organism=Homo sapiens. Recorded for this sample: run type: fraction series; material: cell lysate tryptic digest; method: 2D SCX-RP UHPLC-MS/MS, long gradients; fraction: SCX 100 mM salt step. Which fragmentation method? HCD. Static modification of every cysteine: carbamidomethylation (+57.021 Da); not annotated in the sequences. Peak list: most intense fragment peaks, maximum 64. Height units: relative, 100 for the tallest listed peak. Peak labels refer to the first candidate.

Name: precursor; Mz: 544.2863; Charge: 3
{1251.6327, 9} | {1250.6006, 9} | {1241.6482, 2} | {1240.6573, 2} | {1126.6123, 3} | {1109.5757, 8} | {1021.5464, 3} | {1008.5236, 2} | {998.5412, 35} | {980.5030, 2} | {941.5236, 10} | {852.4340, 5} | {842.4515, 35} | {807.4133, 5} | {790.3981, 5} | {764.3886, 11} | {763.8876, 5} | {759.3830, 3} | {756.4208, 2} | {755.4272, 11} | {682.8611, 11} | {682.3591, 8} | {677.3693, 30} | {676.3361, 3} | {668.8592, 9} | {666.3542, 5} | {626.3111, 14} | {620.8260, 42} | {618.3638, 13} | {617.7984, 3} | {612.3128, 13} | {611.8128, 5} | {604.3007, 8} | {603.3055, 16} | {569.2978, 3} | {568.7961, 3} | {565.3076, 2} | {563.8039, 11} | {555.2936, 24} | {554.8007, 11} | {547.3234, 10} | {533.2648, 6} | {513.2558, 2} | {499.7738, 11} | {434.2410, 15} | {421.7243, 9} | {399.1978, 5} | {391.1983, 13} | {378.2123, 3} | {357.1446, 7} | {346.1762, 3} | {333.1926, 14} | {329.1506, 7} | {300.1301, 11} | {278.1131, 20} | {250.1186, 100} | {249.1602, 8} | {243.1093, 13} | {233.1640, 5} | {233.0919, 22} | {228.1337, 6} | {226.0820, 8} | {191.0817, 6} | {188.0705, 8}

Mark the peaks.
{"y2+": 333.19, "y3+": 434.24, "y4+": 547.32, "y5+": 618.36, "y6+": 755.43, "y6++": 378.21, "y7+": 842.45, "y7++": 421.72, "y8+": 941.52, "y9+": 998.54, "y9++": 499.77, "y10+": 1126.61, "y10++": 563.80, "y11+": 1240.66, "y11++": 620.83, "y12++": 677.37, "b2+": 278.11, "b3+": 391.20, "y10-NH3+": 1109.58, "y10-H2O++": 554.80, "y10-NH3++": 555.29, "y11-H2O++": 611.81, "y11-NH3++": 612.31, "y12-NH3++": 668.86, "a2+": 250.12, "int. IN": 228.13, "int. NQ": 243.11, "int. NQG": 300.13, "int. NQGV": 399.20}

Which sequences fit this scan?
1. NYINQGVSHALTWK: 0.99

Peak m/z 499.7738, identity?
What appears at m/z 499.7738 is y9++, namely the last 9 residues (GVSHALTWK), charge 2+.

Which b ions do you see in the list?
b2 and b3.

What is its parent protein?
Importin-7 (IPO7, O95373), residues 327 to 340.

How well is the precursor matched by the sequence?
A theoretical m/z of 544.2827 puts the error at +6.6 ppm.